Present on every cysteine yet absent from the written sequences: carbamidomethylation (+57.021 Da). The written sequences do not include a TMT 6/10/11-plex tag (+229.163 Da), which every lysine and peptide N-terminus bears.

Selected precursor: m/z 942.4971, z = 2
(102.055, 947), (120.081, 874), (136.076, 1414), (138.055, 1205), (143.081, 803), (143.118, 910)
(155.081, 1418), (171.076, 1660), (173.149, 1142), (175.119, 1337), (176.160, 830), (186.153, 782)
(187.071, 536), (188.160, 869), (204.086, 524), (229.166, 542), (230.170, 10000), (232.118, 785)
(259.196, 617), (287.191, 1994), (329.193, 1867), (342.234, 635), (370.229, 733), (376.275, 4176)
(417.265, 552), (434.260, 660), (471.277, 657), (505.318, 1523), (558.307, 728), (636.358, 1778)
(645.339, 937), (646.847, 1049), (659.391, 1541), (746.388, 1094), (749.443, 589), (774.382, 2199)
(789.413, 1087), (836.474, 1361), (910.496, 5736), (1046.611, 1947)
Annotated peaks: 376.275 [y1 +K]; 505.318 [y2 +E]; 636.358 [y3 +M]; 749.443 [y4 +I]; 836.474 [y5 +S]; 1046.611 [y7 +PI]; 287.191 [b1 +G]; 370.229 [b2-CH4SO]; 471.277 [b3-CH4SO]; 558.307 [b4-CH4SO]; 645.339 [b5-CH4SO]; 774.382 [b6-CH4SO]; 259.196 [a1]; 910.496 [precursor-CH4SO^2+]; 102.055 [imm E]; 230.170 [tag ion]
Rank 1: GM(ox)TSSEPISIMEK
Reliability: very high, 99%
Modified residues: oxidation on M2; Chemical formula: C74[13C]8H140N16[15N]2O27S2; Calculated mass: 1882.9786 Da; Mass error: +0.6 ppm; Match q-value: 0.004; Taxon: Homo sapiens

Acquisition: This one is from Homo sapiens. Digest: trypsin. MS instrument: Q Exactive | fragmentation: HCD.